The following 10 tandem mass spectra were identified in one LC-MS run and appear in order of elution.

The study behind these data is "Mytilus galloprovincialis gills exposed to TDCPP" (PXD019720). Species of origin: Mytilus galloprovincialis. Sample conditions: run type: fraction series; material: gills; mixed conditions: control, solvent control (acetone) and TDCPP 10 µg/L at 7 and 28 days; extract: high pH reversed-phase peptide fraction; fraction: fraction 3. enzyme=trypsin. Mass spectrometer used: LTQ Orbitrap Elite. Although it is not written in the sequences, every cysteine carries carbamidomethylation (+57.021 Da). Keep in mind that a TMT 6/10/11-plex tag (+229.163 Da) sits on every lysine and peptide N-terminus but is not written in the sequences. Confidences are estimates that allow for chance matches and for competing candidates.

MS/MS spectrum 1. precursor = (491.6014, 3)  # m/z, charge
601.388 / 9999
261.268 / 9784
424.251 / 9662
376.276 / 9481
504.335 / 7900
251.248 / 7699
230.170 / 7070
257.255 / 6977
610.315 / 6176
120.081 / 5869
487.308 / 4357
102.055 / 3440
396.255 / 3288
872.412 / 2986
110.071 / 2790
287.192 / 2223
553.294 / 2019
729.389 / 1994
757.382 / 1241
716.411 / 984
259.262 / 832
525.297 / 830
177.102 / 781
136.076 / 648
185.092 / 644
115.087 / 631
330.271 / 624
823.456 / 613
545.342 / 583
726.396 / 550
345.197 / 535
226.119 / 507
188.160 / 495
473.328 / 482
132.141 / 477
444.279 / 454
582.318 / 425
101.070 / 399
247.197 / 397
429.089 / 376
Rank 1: GHEGFDPQK 0.99
Mods: only the fixed ones; Precursor error: -0.1 ppm; Share of listed intensity explained: 71%
Matched peaks: 376.28 y1+ | 504.34 y2+ | 601.39 y3+ | 716.41 y4+ | 287.19 b1+ | 424.25 b2+ | 553.29 b3+ | 610.32 b4+ | 757.38 b5+ | 872.41 b6+ | 487.31 y2-NH3+ | 396.26 a2+ | 525.30 a3+ | 582.32 a4+ | 729.39 a5+ | 226.12 int(PQ) | 101.07 imm. Q | 102.06 imm. E | 110.07 imm. H | 120.08 imm. F | 230.17 whole tag

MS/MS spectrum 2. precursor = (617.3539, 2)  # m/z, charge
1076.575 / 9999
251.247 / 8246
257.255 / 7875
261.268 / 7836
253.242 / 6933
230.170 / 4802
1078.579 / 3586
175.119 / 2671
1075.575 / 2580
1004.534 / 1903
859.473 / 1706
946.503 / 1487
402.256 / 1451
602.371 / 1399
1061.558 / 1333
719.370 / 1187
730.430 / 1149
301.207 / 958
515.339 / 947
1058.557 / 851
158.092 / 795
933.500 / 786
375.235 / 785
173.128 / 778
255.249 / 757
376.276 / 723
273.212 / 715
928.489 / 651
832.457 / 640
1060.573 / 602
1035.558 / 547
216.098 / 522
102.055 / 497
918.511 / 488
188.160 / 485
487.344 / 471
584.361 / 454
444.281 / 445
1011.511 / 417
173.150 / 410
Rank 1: ATISQESLR 0.99
Mods: only the fixed ones; Precursor error: +0.4 ppm; Share of listed intensity explained: 30%; Source protein: Poly [ADP-ribose] polymerase (MGAL_10B060864, A0A8B6H758); Position in protein: 21-29
Matched peaks: 175.12 y1+ | 375.24 y3+ | 719.37 y6+ | 832.46 y7+ | 933.50 y8+ | 301.21 b1+ | 402.26 b2+ | 515.34 b3+ | 602.37 b4+ | 730.43 b5+ | 859.47 b6+ | 946.50 b7+ | 158.09 y1-NH3+ | 584.36 b4-H2O+ | 928.49 b7-H2O+ | 273.21 a1+ | 487.34 a3+ | 918.51 a7+ | 102.06 imm. E | 230.17 whole tag

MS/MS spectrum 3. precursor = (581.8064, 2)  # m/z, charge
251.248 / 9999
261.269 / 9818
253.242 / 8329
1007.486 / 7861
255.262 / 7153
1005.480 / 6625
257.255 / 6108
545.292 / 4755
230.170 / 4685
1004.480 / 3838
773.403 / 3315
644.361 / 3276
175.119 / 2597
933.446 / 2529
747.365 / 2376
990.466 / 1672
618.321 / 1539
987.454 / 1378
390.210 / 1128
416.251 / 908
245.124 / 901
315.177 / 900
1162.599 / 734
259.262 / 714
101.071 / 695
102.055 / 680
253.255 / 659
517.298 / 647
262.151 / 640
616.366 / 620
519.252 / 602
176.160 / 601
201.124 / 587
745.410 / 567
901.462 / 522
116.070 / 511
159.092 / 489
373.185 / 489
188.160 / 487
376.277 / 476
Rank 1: WEVEQSR 0.99
Mods: only the fixed ones; Precursor error: +0.1 ppm; Share of listed intensity explained: 31%; Source protein: Drebrin-like protein (MGAL_10B017490, A0A8B6H197); Position in protein: 252-258
Matched peaks: 175.12 y1+ | 262.15 y2+ | 390.21 y3+ | 519.25 y4+ | 618.32 y5+ | 747.37 y6+ | 416.25 b1+ | 545.29 b2+ | 644.36 b3+ | 773.40 b4+ | 901.46 b5+ | 245.12 y2-NH3+ | 373.19 y3-NH3+ | 517.30 a2+ | 616.37 a3+ | 745.41 a4+ | 1162.60 p+ | 101.07 imm. Q | 102.06 imm. E | 159.09 imm. W | 230.17 whole tag

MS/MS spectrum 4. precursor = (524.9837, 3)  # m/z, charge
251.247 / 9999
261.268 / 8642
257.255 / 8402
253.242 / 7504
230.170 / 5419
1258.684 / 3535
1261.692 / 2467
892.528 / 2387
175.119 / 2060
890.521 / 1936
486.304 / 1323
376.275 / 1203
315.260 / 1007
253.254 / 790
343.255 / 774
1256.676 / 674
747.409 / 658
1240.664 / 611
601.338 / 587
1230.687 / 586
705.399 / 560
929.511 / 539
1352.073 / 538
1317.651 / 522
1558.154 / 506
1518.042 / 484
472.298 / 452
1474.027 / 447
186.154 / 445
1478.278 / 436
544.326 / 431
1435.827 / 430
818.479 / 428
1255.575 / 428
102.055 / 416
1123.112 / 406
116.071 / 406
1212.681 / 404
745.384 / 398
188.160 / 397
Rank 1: IEEEKPTIR 0.90
Mods: only the fixed ones; Precursor error: +0.3 ppm; Share of listed intensity explained: 19%
Matched peaks: 175.12 y1+ | 486.30 y4+ | 1230.69 y8+ | 343.26 b1+ | 472.30 b2+ | 601.34 b3+ | 544.33 b5++ | 1212.68 y8-H2O+ | 315.26 a1+ | 102.06 imm. E | 230.17 whole tag

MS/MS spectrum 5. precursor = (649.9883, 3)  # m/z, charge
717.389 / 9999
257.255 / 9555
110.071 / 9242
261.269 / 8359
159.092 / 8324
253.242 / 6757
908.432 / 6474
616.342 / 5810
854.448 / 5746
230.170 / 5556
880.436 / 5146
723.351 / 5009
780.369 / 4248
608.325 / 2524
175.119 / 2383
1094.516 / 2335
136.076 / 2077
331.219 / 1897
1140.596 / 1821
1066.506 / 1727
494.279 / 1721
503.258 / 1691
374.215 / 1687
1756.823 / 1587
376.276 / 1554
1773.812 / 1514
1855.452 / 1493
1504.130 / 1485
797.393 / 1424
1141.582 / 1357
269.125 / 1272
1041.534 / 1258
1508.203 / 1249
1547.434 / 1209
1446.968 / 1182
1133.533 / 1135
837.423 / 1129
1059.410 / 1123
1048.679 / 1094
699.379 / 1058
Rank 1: TYNDGQWHTIEAQR 0.99
Mods: only the fixed ones; Precursor error: -0.4 ppm; Share of listed intensity explained: 65%; Source protein: Laminin, alpha 3/5 (MGAL_10B077704, A0A8B6G9Q8); Position in protein: 2962-2975
Matched peaks: 175.12 y1+ | 374.22 y3+ | 503.26 y4+ | 616.34 y5+ | 717.39 y6+ | 854.45 y7+ | 331.22 b1+ | 494.28 b2+ | 608.33 b3+ | 723.35 b4+ | 780.37 b5+ | 908.43 b6+ | 1094.52 b7+ | 699.38 y6-H2O+ | 837.42 y7-NH3+ | 1756.82 b13-NH3+ | 880.44 a6+ | 110.07 imm. H | 136.08 imm. Y | 159.09 imm. W | 230.17 whole tag

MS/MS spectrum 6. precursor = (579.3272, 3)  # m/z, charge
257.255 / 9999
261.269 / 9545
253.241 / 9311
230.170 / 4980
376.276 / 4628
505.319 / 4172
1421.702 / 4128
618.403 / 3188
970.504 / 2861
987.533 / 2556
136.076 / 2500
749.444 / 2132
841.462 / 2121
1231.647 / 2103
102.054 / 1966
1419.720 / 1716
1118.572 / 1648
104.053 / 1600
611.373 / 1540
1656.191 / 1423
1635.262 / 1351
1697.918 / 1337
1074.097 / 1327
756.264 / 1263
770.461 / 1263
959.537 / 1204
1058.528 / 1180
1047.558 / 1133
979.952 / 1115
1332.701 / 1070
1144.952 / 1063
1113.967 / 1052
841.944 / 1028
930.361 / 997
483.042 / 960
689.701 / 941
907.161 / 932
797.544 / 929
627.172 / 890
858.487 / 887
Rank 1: LRETEEMLEK 0.99
Mods: only the fixed ones; Precursor error: +0.3 ppm; Share of listed intensity explained: 39%; Source protein: Charged multivesicular body protein 4 (MGAL_10B035934, A0A8B6C563); Position in protein: 28-37
Matched peaks: 376.28 y1+ | 505.32 y2+ | 618.40 y3+ | 749.44 y4+ | 858.49 b5+ | 987.53 b6+ | 1118.57 b7+ | 1231.65 b8+ | 611.37 b3-NH3+ | 841.46 b5-NH3+ | 970.50 b6-NH3+ | 959.54 a6+ | 102.05 imm. E | 104.05 imm. M | 230.17 whole tag

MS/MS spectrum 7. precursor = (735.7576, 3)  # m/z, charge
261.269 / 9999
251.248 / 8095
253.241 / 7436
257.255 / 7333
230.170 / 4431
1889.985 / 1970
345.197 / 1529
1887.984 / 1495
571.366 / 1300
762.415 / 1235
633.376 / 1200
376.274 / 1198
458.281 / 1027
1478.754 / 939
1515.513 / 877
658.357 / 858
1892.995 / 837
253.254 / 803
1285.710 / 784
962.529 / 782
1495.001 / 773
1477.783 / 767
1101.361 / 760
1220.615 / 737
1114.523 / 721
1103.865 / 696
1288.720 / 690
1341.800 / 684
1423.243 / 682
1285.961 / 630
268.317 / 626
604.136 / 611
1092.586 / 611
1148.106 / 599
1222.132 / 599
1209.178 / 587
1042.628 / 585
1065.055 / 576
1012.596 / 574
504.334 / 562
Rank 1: DLLGKEETVEEQK 0.90
Mods: only the fixed ones; Precursor error: +0.0 ppm; Share of listed intensity explained: 21%; Source protein: Myosin heavy chain (MGAL_10B062845, A0A8B6EPW8); Position in protein: 1104-1116
Matched peaks: 376.27 y1+ | 504.33 y2+ | 633.38 y3+ | 762.42 y4+ | 962.53 y6+ | 1220.62 y8+ | 345.20 b1+ | 458.28 b2+ | 571.37 b3+ | 230.17 whole tag

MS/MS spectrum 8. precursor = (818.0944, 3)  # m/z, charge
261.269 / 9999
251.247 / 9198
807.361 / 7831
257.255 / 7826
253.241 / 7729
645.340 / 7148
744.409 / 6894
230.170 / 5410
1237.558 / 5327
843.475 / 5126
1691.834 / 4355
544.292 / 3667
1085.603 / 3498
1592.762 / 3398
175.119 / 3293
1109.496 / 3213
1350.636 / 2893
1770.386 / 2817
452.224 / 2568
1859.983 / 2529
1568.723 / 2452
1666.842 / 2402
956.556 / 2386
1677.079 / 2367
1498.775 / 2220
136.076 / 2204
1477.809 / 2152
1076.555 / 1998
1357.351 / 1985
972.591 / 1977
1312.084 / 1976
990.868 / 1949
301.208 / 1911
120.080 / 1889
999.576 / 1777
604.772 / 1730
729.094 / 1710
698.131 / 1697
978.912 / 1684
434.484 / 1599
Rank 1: AAGDTVVLEIQYRPEEYNR 0.99
Mods: only the fixed ones; Precursor error: +0.7 ppm; Share of listed intensity explained: 49%; Source protein: Disks large protein 1 (MGAL_10B041582, A0A8B6ENN7); Position in protein: 402-420
Matched peaks: 175.12 y1+ | 452.22 y3+ | 807.36 y6+ | 301.21 b1+ | 544.29 b4+ | 645.34 b5+ | 744.41 b6+ | 843.48 b7+ | 956.56 b8+ | 1085.60 b9+ | 1109.50 y8-NH3+ | 1237.56 y9-NH3+ | 1350.64 y10-NH3+ | 1592.76 y12-NH3+ | 1691.83 y13-NH3+ | 136.08 imm. Y | 230.17 whole tag

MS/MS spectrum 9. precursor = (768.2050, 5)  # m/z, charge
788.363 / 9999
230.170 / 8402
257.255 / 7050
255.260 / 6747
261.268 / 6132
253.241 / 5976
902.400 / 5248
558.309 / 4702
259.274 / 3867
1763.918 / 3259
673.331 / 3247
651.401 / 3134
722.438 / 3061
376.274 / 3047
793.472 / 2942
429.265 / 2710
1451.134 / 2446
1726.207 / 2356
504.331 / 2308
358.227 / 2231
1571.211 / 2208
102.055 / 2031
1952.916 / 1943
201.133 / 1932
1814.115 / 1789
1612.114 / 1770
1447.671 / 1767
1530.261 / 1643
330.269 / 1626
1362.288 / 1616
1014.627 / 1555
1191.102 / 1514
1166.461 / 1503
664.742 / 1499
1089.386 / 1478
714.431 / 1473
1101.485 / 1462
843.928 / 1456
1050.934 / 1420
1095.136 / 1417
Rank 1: QAEDDNQALKDQLEEEEDQKAAFQK 0.99
Mods: only the fixed ones; Precursor error: -0.0 ppm; Share of listed intensity explained: 50%; Source protein: Myosin heavy chain (MGAL_10B062845, A0A8B6EPW8); Position in protein: 865-889
Matched peaks: 376.27 y1+ | 504.33 y2+ | 651.40 y3+ | 722.44 y4+ | 793.47 y5+ | 358.23 b1+ | 429.27 b2+ | 558.31 b3+ | 673.33 b4+ | 788.36 b5+ | 902.40 b6+ | 1101.49 b8+ | 843.93 b11++ | 1763.92 y11-NH3+ | 714.43 int(LKDQ) | 102.06 imm. E | 230.17 whole tag

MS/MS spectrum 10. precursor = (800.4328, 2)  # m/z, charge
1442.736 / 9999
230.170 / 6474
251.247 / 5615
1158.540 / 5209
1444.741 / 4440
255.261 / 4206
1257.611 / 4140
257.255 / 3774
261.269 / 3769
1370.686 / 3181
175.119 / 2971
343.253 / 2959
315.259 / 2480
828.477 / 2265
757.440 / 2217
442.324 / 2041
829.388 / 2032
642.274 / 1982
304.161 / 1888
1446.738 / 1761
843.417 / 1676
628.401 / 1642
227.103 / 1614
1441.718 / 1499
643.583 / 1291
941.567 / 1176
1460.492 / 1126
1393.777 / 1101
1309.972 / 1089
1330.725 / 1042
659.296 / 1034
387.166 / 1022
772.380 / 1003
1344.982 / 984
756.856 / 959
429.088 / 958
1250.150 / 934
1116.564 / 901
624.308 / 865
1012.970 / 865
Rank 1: IVWEALPEEER 0.99
Mods: only the fixed ones; Precursor error: +0.2 ppm; Share of listed intensity explained: 44%; Source protein: VWFA domain-containing protein (MGAL_10B018349, A0A8B6BZC7); Position in protein: 1023-1033
Matched peaks: 175.12 y1+ | 304.16 y2+ | 659.30 y5+ | 772.38 y6+ | 843.42 y7+ | 1158.54 y9+ | 1257.61 y10+ | 343.25 b1+ | 442.32 b2+ | 628.40 b3+ | 757.44 b4+ | 828.48 b5+ | 941.57 b6+ | 642.27 y5-NH3+ | 315.26 a1+ | 387.17 int(WEA) | 230.17 whole tag